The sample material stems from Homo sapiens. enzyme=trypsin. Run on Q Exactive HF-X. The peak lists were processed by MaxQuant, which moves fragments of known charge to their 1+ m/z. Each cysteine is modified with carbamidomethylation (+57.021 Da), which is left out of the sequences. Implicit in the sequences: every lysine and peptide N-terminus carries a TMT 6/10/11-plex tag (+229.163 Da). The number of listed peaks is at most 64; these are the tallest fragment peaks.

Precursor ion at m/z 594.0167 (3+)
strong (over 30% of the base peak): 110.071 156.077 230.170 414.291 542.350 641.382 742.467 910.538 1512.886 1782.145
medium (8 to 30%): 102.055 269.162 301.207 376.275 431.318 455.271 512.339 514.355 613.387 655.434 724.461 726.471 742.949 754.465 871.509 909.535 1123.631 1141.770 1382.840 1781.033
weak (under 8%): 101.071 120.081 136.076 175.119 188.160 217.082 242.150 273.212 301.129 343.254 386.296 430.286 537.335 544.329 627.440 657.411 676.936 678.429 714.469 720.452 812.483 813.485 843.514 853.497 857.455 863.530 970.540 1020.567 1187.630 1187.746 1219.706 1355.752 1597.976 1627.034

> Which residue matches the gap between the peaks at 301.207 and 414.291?
Peak-to-peak difference 113.084; matches leucine or isoleucine (L/I), residue mass 113.084.

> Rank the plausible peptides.
ALQLSEPGKEIH
Est. probability: 0.99

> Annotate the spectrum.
[(156.077, "y1"), (542.350, "b3"), (641.382, "internal-EPGK"), (230.170, "cleaved tag"), (110.071, "H immonium"), (414.291, "b2"), (742.467, "b5"), (655.434, "b4"), (724.461, "b5-18"), (754.465, "internal-PGKEI"), (301.207, "b1"), (871.509, "b6"), (455.271, "y6^2"), (1382.840, "b9"), (269.162, "y2"), (909.535, "y6"), (102.055, "E immonium"), (512.339, "internal-PGK"), (514.355, "a3"), (843.514, "a6"), (853.497, "b6-18"), (273.212, "a1"), (101.071, "Q immonium"), (386.296, "a2"), (544.329, "internal-GKE"), (627.440, "a4"), (1020.567, "y7-18"), (217.082, "internal-SE"), (657.411, "internal-GKEI"), (714.469, "a5"), (812.483, "y5"), (242.150, "internal-LQ")]